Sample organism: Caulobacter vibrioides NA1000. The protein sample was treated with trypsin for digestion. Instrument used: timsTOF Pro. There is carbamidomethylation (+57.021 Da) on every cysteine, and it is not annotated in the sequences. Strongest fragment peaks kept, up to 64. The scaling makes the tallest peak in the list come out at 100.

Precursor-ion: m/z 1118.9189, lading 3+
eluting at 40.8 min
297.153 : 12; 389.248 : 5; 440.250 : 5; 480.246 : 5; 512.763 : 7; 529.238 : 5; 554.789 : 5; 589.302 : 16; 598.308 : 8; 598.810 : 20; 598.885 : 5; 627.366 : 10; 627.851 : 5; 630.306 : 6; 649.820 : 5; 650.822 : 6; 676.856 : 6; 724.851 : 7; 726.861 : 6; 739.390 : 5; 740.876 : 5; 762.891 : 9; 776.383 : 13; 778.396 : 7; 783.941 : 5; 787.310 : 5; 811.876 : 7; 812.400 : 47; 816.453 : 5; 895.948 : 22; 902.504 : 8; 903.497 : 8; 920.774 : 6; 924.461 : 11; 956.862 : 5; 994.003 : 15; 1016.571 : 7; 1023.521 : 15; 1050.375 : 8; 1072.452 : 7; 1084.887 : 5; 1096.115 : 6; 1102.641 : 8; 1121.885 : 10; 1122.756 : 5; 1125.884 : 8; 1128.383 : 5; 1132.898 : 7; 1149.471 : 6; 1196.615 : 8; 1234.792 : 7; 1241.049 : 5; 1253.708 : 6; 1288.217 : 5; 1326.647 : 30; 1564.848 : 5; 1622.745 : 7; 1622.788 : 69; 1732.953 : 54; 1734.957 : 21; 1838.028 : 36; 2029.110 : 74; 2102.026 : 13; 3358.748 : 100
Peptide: VGRQPEDAAVTAMPGAAPAPVDPVLQAEGVATLR
Confidence: 0.90
Chemical formula: C145H240N42O47S
Monoisotopic mass: 3353.7402 Da
Error: -1.6 ppm
Explained intensity: 46%
Backbone bonds with an ion: 12 of 33
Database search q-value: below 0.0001
From protein: Tim44-like domain protein (CCNA_03857, A0A0H3CE89)
Protein positions: 31-64
Order not fixed by the main ion series: V1-A9, T11-A12, P14-G15, P18-A19, P20-V21, P23-Q26, A27-A31, T32-R34
Marked peaks:
297.153 : 12 internal PGAA; 389.248 : 5 y3; 440.250 : 5 ?; 480.246 : 5 internal PAPVD; 512.763 : 7 ?; 529.238 : 5 ?; 554.789 : 5 ?; 589.302 : 16 b12-18(2+); 598.308 : 8 b12(2+); 598.810 : 20 ?; 598.885 : 5 ?; 627.366 : 10 y12(2+); 627.851 : 5 ?; 630.306 : 6 ?; 649.820 : 5 ?; 650.822 : 6 ?; 676.856 : 6 ?; 724.851 : 7 ?; 726.861 : 6 ?; 739.390 : 5 ?; 740.876 : 5 b15(2+); 762.891 : 9 ?; 776.383 : 13 b16(2+); 778.396 : 7 ?; 783.941 : 5 ?; 787.310 : 5 ?; 811.876 : 7 ?; 812.400 : 47 ?; 816.453 : 5 y8; 895.948 : 22 b19(2+); 902.504 : 8 y18(2+); 903.497 : 8 ?; 920.774 : 6 ?; 924.461 : 11 b9; 956.862 : 5 ?; 994.003 : 15 b21(2+); 1016.571 : 7 ?; 1023.521 : 15 b10; 1050.375 : 8 ?; 1072.452 : 7 ?; 1084.887 : 5 ?; 1096.115 : 6 ?; 1102.641 : 8 ?; 1121.885 : 10 ?; 1122.756 : 5 ?; 1125.884 : 8 ?; 1128.383 : 5 ?; 1132.898 : 7 ?; 1149.471 : 6 ?; 1196.615 : 8 ?; 1234.792 : 7 ?; 1241.049 : 5 ?; 1253.708 : 6 y12; 1288.217 : 5 ?; 1326.647 : 30 b13; 1564.848 : 5 y15; 1622.745 : 7 ?; 1622.788 : 69 b17; 1732.953 : 54 y17; 1734.957 : 21 ?; 1838.028 : 36 ?; 2029.110 : 74 y21; 2102.026 : 13 b22; 3358.748 : 100 ?